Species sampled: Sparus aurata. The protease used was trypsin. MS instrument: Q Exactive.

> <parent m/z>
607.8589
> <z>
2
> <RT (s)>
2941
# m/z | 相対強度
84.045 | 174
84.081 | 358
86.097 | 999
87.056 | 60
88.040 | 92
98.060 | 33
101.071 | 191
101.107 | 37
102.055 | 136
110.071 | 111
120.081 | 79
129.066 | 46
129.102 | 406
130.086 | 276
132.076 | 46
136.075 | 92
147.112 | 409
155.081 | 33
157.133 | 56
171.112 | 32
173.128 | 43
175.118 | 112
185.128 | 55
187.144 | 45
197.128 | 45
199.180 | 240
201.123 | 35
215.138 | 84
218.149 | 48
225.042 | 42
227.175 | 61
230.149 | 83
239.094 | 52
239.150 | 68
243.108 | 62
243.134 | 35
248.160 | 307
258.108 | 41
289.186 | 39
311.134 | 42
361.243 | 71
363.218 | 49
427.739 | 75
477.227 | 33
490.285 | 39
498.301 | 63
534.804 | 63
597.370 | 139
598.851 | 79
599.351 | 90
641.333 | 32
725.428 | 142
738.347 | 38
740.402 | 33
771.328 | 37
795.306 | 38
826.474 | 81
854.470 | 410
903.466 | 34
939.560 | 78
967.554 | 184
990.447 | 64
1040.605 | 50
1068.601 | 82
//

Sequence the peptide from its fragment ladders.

The precursor is at m/z 607.8589, its charge is 2+, and its neutral mass is 1213.703 Da.

y ions: C-terminus first, starting mass water plus a proton (19.018):
y1 147.112: +128.094 = K
y2 248.160: +101.048 = T
y3 361.243: +113.083 = L/I
y4 490.285: +129.042 = E
Gap between the last y ion and the whole peptide (MH+): 724.43 = a gap, left open

b ladder, read from the N-terminal end, beginning with a proton (1.007):
b ion 498.301: +497.294 = a gap, left open
b ion 597.370: +99.069 = V
b ion 725.428: +128.058 = Q
b ion 854.470: +129.042 = E
b ion 967.554: +113.084 = L/I
b ion 1068.601: +101.047 = T
Last b -> MH+ - H2O (whole peptide): 128.10 = K

From these steps alone: [497.294]VQELTK. L is written for L/I.

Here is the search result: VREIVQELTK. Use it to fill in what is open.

- VREI: calculated 497.296, observed 497.294
Its calculated mass is 1213.703 Da, and the precursor gives 1213.703.

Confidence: 99%
Peak labels:
  147.112 y(1)
  248.160 y(2)
  361.243 y(3)
  490.285 y(4)
  498.301 b(4)
  597.370 b(5)
  725.428 b(6)
  363.218 b(6)++
  854.470 b(7)
  427.739 b(7)++
  967.554 b(8)
  1068.601 b(9)
  534.804 b(9)++
  129.102 y(1)-H2O
  130.086 y(1)-NH3
  230.149 y(2)-H2O
  239.150 b(2)-NH3
  826.474 a(7)
  939.560 a(8)
  1040.605 a(9)
  598.851 precursor-H2O++
  187.144 int(LT-CO)
  197.128 int(LT-H2O)
  215.138 int(LT)
  243.134 int(EI)
  258.108 int(QE)
  84.045 imm E-H2O
  84.081 imm K-NH3
  86.097 imm L/I
  101.071 imm Q
  101.107 imm K
  102.055 imm E
  599.351 precursor-H2O++ iso1